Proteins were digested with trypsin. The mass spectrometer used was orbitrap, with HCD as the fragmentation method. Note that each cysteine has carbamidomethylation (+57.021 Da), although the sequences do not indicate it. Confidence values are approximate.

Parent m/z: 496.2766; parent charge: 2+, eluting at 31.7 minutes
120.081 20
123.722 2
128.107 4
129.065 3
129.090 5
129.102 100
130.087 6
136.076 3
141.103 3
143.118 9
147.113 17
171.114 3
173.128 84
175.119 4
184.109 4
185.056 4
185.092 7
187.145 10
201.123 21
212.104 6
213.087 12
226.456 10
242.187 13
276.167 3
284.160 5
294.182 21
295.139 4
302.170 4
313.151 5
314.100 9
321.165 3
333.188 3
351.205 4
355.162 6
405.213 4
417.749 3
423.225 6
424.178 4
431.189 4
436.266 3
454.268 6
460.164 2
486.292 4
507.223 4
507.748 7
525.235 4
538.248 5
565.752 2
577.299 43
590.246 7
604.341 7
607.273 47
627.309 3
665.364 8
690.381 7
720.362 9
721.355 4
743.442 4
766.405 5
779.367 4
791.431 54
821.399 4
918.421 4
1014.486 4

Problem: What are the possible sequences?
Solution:
1. TVTLPEGFK | 99%

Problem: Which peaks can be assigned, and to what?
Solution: {"129.102": "y1-H2O", "173.128": "a2", "791.431": "y7", "577.299": "y5", "201.123": "b2", "294.182": "y2", "120.081": "imm. F", "147.113": "y1", "690.381": "y6", "130.087": "y1-NH3", "284.160": "b3-H2O", "351.205": "y3", "302.170": "b3"}

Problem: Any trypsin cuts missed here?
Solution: None present.